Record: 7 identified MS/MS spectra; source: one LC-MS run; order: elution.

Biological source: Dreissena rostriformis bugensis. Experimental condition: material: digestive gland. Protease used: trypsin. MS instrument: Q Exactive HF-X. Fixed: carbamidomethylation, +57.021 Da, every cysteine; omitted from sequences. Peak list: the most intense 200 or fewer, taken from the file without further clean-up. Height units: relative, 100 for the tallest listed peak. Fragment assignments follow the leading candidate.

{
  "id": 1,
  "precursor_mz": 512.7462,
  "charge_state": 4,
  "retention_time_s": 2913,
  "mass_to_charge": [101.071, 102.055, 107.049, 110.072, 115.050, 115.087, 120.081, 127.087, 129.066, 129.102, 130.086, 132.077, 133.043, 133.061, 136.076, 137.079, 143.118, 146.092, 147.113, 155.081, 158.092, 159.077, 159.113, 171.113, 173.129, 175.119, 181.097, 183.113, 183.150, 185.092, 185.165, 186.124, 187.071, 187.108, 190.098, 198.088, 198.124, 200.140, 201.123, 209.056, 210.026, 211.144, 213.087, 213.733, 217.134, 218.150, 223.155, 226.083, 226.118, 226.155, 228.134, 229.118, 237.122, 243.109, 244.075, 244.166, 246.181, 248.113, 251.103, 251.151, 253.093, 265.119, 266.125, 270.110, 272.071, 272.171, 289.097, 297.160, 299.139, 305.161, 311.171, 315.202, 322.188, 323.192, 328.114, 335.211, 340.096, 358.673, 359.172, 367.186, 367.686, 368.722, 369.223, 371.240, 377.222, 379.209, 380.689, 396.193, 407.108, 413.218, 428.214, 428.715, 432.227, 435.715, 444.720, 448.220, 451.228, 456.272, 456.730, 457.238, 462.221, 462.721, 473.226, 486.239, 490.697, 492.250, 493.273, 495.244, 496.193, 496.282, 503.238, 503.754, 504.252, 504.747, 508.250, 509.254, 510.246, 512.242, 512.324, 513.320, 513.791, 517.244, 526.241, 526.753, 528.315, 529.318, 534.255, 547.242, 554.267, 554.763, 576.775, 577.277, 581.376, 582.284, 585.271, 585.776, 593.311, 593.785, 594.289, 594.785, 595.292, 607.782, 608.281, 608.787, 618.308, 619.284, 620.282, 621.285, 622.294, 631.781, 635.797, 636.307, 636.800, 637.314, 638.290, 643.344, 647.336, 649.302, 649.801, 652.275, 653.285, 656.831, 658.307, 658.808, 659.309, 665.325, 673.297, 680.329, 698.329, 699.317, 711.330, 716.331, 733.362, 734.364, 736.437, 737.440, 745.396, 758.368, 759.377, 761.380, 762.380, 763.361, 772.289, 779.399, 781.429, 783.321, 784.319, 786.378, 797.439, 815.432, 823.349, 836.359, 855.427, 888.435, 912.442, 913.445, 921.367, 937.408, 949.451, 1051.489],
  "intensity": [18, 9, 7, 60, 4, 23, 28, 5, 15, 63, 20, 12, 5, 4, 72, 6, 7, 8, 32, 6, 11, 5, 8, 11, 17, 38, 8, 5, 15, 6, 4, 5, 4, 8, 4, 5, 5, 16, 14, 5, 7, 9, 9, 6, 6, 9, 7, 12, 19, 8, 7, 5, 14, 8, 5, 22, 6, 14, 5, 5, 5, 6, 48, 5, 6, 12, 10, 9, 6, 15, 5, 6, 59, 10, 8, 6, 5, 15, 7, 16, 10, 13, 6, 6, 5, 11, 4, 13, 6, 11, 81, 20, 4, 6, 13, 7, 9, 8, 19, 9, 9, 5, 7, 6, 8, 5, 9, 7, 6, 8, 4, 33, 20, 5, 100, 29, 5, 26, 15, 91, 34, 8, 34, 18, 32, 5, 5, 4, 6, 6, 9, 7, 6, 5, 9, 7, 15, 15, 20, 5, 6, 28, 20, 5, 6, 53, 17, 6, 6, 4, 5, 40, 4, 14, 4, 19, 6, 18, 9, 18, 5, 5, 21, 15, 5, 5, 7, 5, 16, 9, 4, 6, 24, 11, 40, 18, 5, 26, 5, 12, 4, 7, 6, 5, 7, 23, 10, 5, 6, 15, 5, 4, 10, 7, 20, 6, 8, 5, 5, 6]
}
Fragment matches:
ion	m/z
y(1) +R	175.119
y(2) +F	322.188
y(3) +E	451.228
y(3)²⁺	226.118
y(4) +G	508.250
y(5) +Q	636.307
y(6) +P	733.362
y(6)²⁺	367.186
y(10)²⁺	638.290
b(2) +GA	129.066
b(3) +H	266.125
b(4) +I	379.209
b(8)	888.435
b(8)²⁺	444.720
b(9) +Y	1051.489
b(10)²⁺ +Y	607.782
b(11)²⁺ +T	658.307
y(1)-NH3	158.092
y(2)-NH3	305.161
y(5)-NH3	619.284
y(6)-NH3	716.331
y(6)-NH3²⁺	358.673
b(3)-H2O	248.113
b(8)-H2O²⁺	435.715
b(9)-H2O²⁺	517.244
b(11)-H2O²⁺	649.302
a(2)	101.071
internal GE-CO	159.077
internal GE	187.071
internal HI-CO	223.155
internal YT-CO	237.122
internal HI	251.151
internal HD	253.093
internal YT	265.119
immonium E	102.055
immonium H	110.072
immonium F	120.081
immonium Y	136.076
immonium Y M+1	137.079
y(2) M+1	323.192
y(6)-NH3²⁺ M+1	359.172
y(6)²⁺ M+1	367.686
y(4) M+1	509.254
b(10)²⁺ M+1	608.281
b(10)²⁺ M+2	608.787
y(5)-NH3 M+1	620.282
y(5)-NH3 M+2	621.285
y(5) M+1	637.314
b(11)-H2O²⁺ M+1	649.801
b(11)²⁺ M+1	658.808
b(11)²⁺ M+2	659.309
y(6) M+1	734.364
Call: GAHIKEHDYYTPQGEFR
ID confidence: 0.99
Modified residues: none
Chemical formula: C92H130N26O28
Monoisotopic mass: 2046.9548 Da
Likely co-fragmented peptide: NQMCDMVK (2+, m/z 513.21): y(1) 147.113, b(2) 243.109, y(2) 246.181, y(3) 377.222, y(4) 492.250, y(5) 652.275, y(6) 783.321

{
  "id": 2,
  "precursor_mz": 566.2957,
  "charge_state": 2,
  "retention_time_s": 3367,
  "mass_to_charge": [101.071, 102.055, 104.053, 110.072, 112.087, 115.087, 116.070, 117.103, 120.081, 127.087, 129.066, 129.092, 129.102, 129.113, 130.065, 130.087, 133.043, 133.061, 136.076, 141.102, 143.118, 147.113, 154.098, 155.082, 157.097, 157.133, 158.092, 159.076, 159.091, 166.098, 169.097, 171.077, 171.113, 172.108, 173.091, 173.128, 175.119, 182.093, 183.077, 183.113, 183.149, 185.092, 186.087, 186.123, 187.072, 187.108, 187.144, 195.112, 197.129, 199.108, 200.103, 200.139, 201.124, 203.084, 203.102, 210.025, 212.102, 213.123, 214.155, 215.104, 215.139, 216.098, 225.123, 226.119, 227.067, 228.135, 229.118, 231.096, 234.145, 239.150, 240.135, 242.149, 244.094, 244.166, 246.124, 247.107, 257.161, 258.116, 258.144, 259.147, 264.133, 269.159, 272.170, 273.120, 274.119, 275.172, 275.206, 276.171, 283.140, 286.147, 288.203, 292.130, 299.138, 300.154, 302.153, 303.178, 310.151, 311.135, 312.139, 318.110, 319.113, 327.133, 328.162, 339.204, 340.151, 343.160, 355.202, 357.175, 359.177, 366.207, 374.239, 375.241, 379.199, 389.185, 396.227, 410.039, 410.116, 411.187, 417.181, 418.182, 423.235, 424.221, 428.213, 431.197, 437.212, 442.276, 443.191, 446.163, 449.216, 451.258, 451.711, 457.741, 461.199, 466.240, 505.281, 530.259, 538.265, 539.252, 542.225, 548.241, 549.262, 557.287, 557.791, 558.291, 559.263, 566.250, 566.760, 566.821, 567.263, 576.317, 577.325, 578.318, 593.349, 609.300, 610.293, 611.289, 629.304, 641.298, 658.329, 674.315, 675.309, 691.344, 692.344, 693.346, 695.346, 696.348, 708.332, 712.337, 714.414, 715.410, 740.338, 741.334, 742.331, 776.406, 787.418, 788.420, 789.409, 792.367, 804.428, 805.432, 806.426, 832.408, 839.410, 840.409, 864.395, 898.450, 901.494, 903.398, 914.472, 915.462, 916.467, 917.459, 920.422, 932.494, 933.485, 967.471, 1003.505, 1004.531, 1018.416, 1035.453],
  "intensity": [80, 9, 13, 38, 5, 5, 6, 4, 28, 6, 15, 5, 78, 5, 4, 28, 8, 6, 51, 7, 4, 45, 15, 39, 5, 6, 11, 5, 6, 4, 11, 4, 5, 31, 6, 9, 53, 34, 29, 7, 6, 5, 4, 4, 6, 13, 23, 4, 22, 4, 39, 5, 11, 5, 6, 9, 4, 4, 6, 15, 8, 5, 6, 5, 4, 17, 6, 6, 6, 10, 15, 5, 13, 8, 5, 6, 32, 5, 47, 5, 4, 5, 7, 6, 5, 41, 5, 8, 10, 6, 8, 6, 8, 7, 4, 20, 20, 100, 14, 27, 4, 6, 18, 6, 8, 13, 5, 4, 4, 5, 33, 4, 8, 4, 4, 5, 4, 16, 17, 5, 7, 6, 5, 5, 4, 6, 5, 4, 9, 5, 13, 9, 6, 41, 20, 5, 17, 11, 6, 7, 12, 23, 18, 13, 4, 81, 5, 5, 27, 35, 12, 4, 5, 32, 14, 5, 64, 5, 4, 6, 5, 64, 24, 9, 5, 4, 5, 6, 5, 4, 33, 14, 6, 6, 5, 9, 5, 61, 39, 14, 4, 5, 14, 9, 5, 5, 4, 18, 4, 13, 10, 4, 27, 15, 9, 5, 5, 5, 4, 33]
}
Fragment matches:
ion	m/z
y(1) +K	147.113
y(2) +Q	275.172
y(3) +V	374.239
y(4) +M	505.281
y(5) +A	576.317
y(6) +D	691.344
y(7) +I	804.428
y(8) +Q	932.494
b(2) +QA	200.103
b(3) +Q	328.162
y(1)-H2O	129.102
y(1)-NH3	130.087
y(2)-H2O	257.161
y(2)-NH3	258.144
y(6)-NH3	674.315
y(8)-H2O	914.472
y(8)-NH3	915.462
y(8)-H2O²⁺	457.741
b(2)-H2O	182.093
b(2)-NH3	183.077
b(3)-H2O	310.151
b(3)-NH3	311.135
b(4)-H2O	423.235
b(4)-NH3	424.221
b(5)-H2O	538.265
b(6)-H2O	609.300
b(7)-H2O	740.338
b(8)-H2O	839.410
b(9)-H2O	967.471
a(1)	101.071
a(2)	172.108
prec-H2O²⁺	557.287
internal DA-CO	159.076
internal DA	187.072
internal VQ-CO	200.139
internal ID-CO	201.124
internal AM	203.084
internal QI-CO	214.155
internal VQ	228.135
internal ID	229.118
internal QI	242.149
internal IDA	300.154
internal AMV	302.153
internal DAM	318.110
internal QID	357.175
internal MVQ	359.177
internal DAMV	417.181
internal AQID	428.213
internal IDAM	431.197
immonium M	104.053
y(2)-NH3 M+1	259.147
b(3)-NH3 M+1	312.139
internal DAM M+1	319.113
y(3) M+1	375.241
internal DAMV M+1	418.182
prec-H2O²⁺ M+1	557.791
prec-H2O²⁺ M+2	558.291
y(5) M+1	577.325
y(6) M+1	692.344
y(6) M+2	693.346
y(7) M+1	805.432
b(8)-H2O M+1	840.409
y(8)-NH3 M+1	916.467
Call: QAQIDAMVQK
ID confidence: 0.99
Modified residues: none
Chemical formula: C47H82N14O16S
Monoisotopic mass: 1130.5754 Da

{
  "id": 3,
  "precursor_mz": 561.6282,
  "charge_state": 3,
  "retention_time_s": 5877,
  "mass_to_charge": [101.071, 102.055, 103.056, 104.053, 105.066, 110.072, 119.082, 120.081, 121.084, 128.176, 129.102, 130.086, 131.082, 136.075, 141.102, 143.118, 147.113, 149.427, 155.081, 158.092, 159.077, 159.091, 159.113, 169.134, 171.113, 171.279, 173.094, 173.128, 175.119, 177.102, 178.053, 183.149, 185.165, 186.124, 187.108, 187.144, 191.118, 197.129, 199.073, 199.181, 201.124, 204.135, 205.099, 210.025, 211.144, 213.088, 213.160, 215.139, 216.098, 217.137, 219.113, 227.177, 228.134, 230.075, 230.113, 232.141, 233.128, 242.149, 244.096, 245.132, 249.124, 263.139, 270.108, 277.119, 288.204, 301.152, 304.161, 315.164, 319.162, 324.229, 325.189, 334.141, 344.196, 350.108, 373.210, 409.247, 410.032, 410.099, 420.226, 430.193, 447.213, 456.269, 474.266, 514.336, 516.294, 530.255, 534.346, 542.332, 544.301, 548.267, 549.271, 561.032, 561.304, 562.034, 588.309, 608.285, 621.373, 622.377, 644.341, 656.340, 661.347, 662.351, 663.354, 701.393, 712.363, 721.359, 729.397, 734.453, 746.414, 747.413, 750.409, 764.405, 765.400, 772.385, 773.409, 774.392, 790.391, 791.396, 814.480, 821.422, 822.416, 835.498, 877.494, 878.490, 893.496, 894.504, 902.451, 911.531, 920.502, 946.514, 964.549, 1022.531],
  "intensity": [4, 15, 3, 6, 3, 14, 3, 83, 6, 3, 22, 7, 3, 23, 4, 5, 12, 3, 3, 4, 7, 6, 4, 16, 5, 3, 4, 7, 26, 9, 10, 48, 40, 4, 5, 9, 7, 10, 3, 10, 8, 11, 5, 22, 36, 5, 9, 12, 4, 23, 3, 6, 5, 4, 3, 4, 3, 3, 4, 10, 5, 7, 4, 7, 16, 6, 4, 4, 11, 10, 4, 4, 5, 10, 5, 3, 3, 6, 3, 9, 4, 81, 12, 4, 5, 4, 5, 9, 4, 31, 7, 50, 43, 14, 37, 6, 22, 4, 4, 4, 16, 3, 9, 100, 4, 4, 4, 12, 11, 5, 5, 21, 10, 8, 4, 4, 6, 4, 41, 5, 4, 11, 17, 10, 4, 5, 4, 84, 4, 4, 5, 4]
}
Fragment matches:
ion	m/z
y(1) +K	147.113
y(2) +G	204.135
y(3) +D	319.162
y(4) +Q	447.213
y(5) +T	548.267
y(6) +I	661.347
y(7) +E	790.391
y(13)²⁺	721.359
b(5)	542.332
b(7) +FG	746.414
b(8) +F	893.496
b(9) +E	1022.531
y(1)-H2O	129.102
y(1)-NH3	130.086
y(2)-H2O	186.124
y(2)-NH3	187.108
y(3)-H2O	301.152
y(4)-NH3	430.193
y(5)-H2O	530.255
y(7)-H2O	772.385
b(7)-NH3	729.397
a(5)	514.336
immonium Q	101.071
immonium E	102.055
immonium F	120.081
immonium F M+1	121.084
y(5) M+1	549.271
y(6) M+1	662.351
b(7) M+1	747.413
y(7) M+1	791.396
Call: KINSVFGFEITQDGK
ID confidence: 0.99
Modified residues: none
Chemical formula: C76H119N19O24
Monoisotopic mass: 1681.8675 Da

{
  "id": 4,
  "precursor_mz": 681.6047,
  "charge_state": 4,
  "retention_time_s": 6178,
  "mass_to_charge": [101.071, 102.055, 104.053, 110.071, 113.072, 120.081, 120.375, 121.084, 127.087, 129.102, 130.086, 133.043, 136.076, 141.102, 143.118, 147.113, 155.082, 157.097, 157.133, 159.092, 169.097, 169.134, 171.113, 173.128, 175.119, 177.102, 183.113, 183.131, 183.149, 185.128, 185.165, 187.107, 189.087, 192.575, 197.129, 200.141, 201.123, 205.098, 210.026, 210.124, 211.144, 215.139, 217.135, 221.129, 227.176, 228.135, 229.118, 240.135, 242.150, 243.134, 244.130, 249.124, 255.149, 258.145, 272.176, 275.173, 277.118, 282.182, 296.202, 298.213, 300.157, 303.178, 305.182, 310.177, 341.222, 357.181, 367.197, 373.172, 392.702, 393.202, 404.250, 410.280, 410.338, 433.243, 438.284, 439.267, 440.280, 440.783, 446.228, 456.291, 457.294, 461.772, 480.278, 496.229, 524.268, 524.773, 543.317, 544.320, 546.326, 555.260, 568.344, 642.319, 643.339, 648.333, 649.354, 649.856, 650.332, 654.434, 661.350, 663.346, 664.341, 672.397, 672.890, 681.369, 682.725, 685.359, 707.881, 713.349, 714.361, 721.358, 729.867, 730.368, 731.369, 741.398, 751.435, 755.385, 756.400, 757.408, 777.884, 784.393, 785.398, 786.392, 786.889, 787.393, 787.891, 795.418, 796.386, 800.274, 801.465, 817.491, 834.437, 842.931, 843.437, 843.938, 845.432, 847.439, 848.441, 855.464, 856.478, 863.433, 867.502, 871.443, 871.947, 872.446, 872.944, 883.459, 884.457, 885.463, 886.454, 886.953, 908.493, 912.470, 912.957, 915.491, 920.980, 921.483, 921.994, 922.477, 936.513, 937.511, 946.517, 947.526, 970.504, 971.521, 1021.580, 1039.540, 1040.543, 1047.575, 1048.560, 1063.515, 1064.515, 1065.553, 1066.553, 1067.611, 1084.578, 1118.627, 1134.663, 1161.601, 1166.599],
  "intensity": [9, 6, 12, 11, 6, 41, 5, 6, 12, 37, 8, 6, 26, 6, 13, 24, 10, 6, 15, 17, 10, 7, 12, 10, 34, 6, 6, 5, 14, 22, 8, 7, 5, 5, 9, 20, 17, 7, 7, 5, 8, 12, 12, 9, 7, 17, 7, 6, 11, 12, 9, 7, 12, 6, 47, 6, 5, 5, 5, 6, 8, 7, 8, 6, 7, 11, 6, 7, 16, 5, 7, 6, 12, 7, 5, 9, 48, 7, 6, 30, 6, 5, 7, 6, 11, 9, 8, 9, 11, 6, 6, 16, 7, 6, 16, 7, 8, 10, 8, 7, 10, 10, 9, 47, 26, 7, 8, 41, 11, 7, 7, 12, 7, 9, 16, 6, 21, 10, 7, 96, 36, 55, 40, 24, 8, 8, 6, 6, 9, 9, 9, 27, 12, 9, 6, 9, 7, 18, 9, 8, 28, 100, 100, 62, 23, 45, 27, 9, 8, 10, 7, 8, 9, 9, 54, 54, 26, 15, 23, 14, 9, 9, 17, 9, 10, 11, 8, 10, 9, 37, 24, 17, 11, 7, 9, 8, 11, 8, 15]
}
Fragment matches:
ion	m/z
y(1) +R	175.119
y(4) +PAI	456.291
y(7) +TMI	801.465
y(10) +GPE	1084.578
y(12)²⁺ +GR	649.354
y(12)³⁺	433.243
y(14)²⁺ +NC	786.392
y(15)²⁺ +L	842.931
y(16)²⁺ +G	871.443
y(17)²⁺ +V	920.980
y(18)²⁺ +V	970.504
b(6)	642.319
b(7) +A	713.349
b(7)²⁺	357.181
b(8) +A	784.393
b(8)²⁺	392.702
b(9) +V	883.459
b(11) +VG	1039.540
y(4)-H2O	438.284
y(4)-NH3	439.267
y(14)-NH3²⁺	777.884
y(17)-NH3²⁺	912.470
b(2)-NH3²⁺	127.087
b(4)-NH3²⁺	249.124
a(7)	685.359
a(8)	756.400
a(9)	855.464
internal AAV	242.150
internal IPA	282.182
immonium E	102.055
immonium M	104.053
immonium C(cam)	133.043
b(8)²⁺ M+1	393.202
y(4) M+1	457.294
y(12)²⁺ M+1	649.856
a(8) M+1	757.408
b(8) M+1	785.398
y(14)²⁺ M+1	786.889
y(14)²⁺ M+2	787.393
y(14)²⁺ M+3	787.891
y(15)²⁺ M+1	843.437
y(15)²⁺ M+2	843.938
y(16)²⁺ M+1	871.947
y(16)²⁺ M+2	872.446
y(16)²⁺ M+3	872.944
b(9) M+1	884.457
b(9) M+2	885.463
y(17)²⁺ M+1	921.483
b(11) M+1	1040.543
Call: RLEDAGAAVVGLNCGRGPETMIPAIR
ID confidence: 0.90
Modified residues: only the fixed ones
Chemical formula: C114H195N37O36S2
Monoisotopic mass: 2722.4007 Da

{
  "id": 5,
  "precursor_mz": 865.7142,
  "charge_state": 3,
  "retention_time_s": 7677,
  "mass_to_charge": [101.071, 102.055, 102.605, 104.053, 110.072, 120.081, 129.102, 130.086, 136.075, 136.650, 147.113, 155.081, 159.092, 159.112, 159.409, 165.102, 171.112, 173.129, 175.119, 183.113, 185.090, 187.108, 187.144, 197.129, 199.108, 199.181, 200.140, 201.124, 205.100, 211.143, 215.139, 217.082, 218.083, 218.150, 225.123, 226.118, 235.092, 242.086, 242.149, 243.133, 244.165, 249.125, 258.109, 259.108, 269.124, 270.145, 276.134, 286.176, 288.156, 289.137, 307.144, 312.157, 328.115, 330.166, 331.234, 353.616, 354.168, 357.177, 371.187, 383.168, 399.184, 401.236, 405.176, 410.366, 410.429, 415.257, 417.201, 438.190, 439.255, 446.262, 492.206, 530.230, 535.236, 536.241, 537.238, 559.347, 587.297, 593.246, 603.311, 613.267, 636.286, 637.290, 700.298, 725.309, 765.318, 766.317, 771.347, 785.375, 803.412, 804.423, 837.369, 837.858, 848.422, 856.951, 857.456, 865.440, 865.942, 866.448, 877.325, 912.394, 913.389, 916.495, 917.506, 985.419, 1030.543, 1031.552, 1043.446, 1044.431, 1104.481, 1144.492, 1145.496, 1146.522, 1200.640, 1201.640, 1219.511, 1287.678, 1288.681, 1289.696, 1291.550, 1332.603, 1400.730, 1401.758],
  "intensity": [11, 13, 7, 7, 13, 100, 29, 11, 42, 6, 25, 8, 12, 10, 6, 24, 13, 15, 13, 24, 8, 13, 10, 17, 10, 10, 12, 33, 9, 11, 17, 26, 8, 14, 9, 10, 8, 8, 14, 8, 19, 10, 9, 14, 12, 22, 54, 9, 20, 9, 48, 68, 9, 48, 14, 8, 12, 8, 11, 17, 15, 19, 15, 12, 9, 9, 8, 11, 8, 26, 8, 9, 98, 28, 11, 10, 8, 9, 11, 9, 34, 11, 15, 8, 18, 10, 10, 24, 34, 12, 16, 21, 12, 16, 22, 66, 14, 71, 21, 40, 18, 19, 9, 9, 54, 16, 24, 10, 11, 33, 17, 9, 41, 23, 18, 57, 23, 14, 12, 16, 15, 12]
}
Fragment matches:
ion	m/z
y(1) +K	147.113
y(2) +C	307.144
y(3) +M	438.190
y(4) +P	535.236
y(5) +T	636.286
y(6) +E	765.318
y(6)²⁺	383.168
y(7) +F	912.394
y(8) +M	1043.446
y(9) +T	1144.492
y(10) +F	1291.550
y(14)²⁺	837.369
b(2) +FQ	276.134
b(3) +E	405.176
b(4) +S	492.206
y(1)-H2O	129.102
y(1)-NH3	130.086
b(2)-NH3	259.108
internal PGN	269.124
immonium Q	101.071
immonium E	102.055
immonium M	104.053
immonium F	120.081
y(4) M+1	536.241
y(5) M+1	637.290
y(6) M+1	766.317
y(7) M+1	913.389
y(9) M+1	1145.496
Call: FQESETLSPGNNFTMFETPMCK
ID confidence: 0.99
Modified residues: only the fixed ones
Chemical formula: C112H167N27O38S3
Monoisotopic mass: 2594.1127 Da
Likely co-fragmented peptide: ISELSGLNIEDIDIAK (2+, m/z 865.47): b(2) 201.124, y(2) 218.150, b(3) 330.166, y(3) 331.234, y(4) 446.262, y(5) 559.347, y(7) 803.412, y(8) 916.495, y(9) 1030.543, y(11) 1200.640, y(12) 1287.678

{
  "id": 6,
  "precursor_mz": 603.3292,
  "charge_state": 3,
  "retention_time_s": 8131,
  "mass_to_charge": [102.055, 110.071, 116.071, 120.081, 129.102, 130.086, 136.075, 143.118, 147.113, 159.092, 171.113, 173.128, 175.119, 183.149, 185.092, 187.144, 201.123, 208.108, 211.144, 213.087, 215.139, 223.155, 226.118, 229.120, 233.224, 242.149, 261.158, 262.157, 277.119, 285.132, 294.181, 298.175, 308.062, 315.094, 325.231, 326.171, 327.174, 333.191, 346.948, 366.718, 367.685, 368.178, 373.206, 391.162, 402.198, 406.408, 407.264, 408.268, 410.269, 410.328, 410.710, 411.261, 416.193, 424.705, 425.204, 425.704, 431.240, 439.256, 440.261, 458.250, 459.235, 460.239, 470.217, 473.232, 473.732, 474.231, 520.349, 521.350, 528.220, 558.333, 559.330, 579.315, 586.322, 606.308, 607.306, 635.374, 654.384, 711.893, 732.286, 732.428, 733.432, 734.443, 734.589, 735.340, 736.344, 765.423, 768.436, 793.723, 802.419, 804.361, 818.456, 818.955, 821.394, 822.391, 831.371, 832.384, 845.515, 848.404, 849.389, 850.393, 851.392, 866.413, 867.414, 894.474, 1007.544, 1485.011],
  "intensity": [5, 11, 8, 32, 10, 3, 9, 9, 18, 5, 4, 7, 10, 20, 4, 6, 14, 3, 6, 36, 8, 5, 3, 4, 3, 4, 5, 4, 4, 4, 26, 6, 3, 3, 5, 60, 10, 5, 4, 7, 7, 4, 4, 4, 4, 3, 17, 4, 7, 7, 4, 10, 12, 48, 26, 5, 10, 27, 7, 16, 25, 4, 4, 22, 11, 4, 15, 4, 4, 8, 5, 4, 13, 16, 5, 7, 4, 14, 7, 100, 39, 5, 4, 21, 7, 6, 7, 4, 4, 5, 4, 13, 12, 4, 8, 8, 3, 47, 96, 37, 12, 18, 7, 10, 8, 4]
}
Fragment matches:
ion	m/z
y(1) +K	147.113
y(2) +F	294.181
y(3) +L	407.264
y(4) +I	520.349
y(5) +D	635.374
y(6) +P	732.428
y(6)²⁺	366.718
y(7) +L	845.515
b(2) +QP	226.118
b(7)	866.413
y(1)-H2O	129.102
y(1)-NH3	130.086
b(2)-H2O	208.108
b(4)-H2O	458.250
b(4)-NH3	459.235
b(5)-NH3	606.308
b(6)-NH3	735.340
b(6)-H2O²⁺	367.685
b(6)-NH3²⁺	368.178
b(7)-H2O	848.404
b(7)-NH3	849.389
b(7)-H2O²⁺	424.705
b(8)-H2O²⁺	473.232
internal PL-CO	183.149
internal PD-CO	185.092
internal DI-CO	201.123
internal PL	211.144
internal PD	213.087
internal DI	229.120
internal LF	261.158
internal FE	277.119
internal HF	285.132
internal LPD	326.171
internal FEN	391.162
internal LPDI	439.256
internal HFEN	528.220
internal PDILF	586.322
immonium E	102.055
immonium H	110.071
immonium F	120.081
internal LPD M+1	327.174
y(3) M+1	408.268
b(7)-H2O²⁺ M+1	425.204
b(7)-H2O²⁺ M+2	425.704
internal LPDI M+1	440.261
b(4)-NH3 M+1	460.239
b(8)-H2O²⁺ M+1	473.732
b(8)-H2O²⁺ M+2	474.231
y(4) M+1	521.350
b(5)-NH3 M+1	607.306
y(6) M+1	733.432
b(6)-NH3 M+1	736.344
b(7)-NH3 M+1	850.393
b(7)-NH3 M+2	851.392
b(7) M+1	867.414
Call: QPLHFENPLPDILFK
ID confidence: 0.99
Modified residues: none
Chemical formula: C87H130N20O22
Monoisotopic mass: 1806.9669 Da

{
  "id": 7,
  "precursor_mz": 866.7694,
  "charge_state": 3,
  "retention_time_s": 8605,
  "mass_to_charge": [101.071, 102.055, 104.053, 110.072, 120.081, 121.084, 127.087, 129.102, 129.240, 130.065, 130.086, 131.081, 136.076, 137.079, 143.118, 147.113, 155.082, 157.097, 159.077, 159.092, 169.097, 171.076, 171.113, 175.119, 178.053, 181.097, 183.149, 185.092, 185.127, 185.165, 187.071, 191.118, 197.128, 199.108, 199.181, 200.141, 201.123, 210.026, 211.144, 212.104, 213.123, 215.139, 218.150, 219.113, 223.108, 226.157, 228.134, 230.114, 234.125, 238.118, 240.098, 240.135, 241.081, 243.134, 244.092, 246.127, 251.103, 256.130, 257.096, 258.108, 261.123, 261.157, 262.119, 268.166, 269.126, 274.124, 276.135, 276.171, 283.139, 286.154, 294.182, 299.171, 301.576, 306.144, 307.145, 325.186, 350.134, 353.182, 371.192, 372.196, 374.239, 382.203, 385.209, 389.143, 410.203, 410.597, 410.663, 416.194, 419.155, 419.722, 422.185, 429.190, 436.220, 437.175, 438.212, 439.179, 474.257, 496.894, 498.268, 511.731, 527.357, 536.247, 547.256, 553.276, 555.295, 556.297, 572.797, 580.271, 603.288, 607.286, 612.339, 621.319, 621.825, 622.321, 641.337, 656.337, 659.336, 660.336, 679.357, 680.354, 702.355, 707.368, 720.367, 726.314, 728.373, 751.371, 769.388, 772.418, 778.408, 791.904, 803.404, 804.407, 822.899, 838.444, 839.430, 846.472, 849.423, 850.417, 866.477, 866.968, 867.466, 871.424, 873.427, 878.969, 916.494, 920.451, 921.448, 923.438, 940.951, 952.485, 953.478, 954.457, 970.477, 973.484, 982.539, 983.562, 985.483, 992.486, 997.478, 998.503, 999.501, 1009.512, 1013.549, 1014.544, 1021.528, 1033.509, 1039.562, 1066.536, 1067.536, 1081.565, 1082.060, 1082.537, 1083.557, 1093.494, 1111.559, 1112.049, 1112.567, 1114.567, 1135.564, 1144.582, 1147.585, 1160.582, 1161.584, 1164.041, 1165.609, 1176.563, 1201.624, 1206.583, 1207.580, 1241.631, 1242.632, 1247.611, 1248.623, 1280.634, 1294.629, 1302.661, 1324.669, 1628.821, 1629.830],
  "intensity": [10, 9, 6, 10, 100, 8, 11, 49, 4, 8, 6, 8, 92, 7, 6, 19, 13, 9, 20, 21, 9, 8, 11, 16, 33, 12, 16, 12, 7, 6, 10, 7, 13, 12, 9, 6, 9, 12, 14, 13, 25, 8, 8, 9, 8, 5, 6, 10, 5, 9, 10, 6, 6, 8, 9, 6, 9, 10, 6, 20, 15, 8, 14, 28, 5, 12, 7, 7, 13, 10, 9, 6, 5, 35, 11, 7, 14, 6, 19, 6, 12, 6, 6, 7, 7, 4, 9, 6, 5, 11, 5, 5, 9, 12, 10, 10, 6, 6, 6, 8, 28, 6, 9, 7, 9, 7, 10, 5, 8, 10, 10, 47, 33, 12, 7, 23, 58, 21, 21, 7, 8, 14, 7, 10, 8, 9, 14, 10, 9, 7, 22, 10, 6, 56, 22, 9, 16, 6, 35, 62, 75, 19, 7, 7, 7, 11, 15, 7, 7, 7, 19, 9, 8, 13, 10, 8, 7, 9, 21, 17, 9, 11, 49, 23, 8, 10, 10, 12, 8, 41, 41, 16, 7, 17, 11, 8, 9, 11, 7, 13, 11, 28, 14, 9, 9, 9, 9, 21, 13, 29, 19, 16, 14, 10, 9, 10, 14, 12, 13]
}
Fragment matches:
ion	m/z
y(1) +K	147.113
y(2) +F	294.182
y(4) +GF	498.268
y(5) +G	555.295
y(6) +T	656.337
y(7) +F	803.404
y(8) +L	916.494
y(9) +P	1013.549
y(11) +ST	1201.624
y(12) +T	1302.661
y(15) +PTQ	1628.821
y(16)²⁺ +K	878.969
y(17)²⁺ +F	952.485
y(19)²⁺ +GG	1009.512
y(21)²⁺ +GF	1111.559
b(2) +SA	159.077
b(3) +F	306.144
b(10)	970.477
y(1)-H2O	129.102
y(1)-NH3	130.086
y(2)-H2O	276.171
y(13)-NH3²⁺	707.368
y(24)-NH3²⁺	1247.611
b(5)-H2O	416.194
a(2)	131.081
internal GFG	262.119
internal FAG	276.135
immonium Q	101.071
immonium F	120.081
immonium F M+1	121.084
b(3) M+1	307.145
y(5) M+1	556.297
y(7) M+1	804.407
y(9) M+1	1014.544
y(15) M+1	1629.830
Call: SAFAGFGGFKPTQTSTPLFTGGFFK
ID confidence: 0.99
Modified residues: none
Chemical formula: C125H176N28O33
Monoisotopic mass: 2597.2955 Da